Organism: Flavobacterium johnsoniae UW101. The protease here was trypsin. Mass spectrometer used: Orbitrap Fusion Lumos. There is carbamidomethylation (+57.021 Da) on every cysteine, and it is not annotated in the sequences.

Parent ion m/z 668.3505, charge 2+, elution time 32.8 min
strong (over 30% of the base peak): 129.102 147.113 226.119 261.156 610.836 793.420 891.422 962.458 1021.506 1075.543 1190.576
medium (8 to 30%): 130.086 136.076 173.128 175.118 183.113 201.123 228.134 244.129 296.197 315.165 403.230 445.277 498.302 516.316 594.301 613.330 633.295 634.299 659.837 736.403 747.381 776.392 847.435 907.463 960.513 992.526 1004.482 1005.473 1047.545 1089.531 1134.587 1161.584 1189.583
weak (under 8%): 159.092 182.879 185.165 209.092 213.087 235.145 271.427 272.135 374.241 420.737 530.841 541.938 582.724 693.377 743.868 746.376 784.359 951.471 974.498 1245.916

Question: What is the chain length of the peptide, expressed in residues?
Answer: 11 residues in total.

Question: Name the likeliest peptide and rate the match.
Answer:
- DLRIDYDALNK, 99%

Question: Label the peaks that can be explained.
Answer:
- y1-H2O, 129.102
- y1-NH3, 130.086
- immonium Y, 136.076
- y1, 147.113
- a2, 201.123
- internal-LN, 228.134
- y2-NH3, 244.129
- y2, 261.156
- y3, 374.241
- y4, 445.277
- b4, 498.302
- y10++, 610.836
- b5, 613.330
- prec-NH3++, 659.837
- b6, 776.392
- b7, 891.422
- y8, 951.471
- b8, 962.458
- a9, 1047.545
- b9, 1075.543
- a10, 1161.584
- b10, 1189.583

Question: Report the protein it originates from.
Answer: YD repeat protein (Fjoh_0606, A5FMC0), residues 737 to 747.